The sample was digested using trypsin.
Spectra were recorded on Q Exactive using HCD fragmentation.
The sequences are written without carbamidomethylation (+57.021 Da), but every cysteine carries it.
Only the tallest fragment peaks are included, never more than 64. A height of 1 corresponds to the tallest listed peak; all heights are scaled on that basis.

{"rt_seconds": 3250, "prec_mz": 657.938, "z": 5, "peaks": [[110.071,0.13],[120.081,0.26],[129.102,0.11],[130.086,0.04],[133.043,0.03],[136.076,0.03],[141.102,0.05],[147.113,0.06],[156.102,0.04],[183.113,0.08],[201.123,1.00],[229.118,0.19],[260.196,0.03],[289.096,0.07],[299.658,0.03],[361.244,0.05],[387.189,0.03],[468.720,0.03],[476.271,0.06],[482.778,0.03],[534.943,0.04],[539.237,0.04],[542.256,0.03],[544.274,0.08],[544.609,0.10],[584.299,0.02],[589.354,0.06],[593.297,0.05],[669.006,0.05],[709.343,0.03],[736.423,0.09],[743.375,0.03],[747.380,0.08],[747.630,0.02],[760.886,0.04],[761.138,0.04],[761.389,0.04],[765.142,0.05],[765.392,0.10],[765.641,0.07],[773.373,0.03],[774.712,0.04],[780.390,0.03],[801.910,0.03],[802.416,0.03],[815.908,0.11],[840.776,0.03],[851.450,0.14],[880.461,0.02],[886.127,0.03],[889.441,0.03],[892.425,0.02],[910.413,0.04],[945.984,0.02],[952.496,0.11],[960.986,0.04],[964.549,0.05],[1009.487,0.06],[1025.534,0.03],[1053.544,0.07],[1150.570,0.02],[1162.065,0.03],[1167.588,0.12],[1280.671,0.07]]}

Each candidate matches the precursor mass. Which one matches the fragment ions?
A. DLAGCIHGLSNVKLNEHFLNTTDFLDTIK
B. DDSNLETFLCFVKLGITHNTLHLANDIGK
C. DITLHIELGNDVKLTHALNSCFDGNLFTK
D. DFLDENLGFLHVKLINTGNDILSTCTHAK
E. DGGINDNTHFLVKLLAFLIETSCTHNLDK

Option A. Totals of matched b and y ions: 16 for A, 2 for B, 3 for C, 3 for D and 1 for E.

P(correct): 99%
What each peak is: 110.071 = imm(H); 120.081 = imm(F); 129.102 = y1-H2O; 130.086 = y1-NH3; 133.043 = imm(C(cam)); 147.113 = y1; 201.123 = a2; 229.118 = b2; 260.196 = y2; 289.096 = internal-AGC; 361.244 = y3; 476.271 = y4; 584.299 = y10^2; 589.354 = y5; 736.423 = y6; 851.450 = y7; 886.127 = y23^3; 952.496 = y8; 960.986 = y16^2; 1009.487 = b27^3; 1053.544 = y9; 1150.570 = y10-NH3; 1167.588 = y10; 1280.671 = y11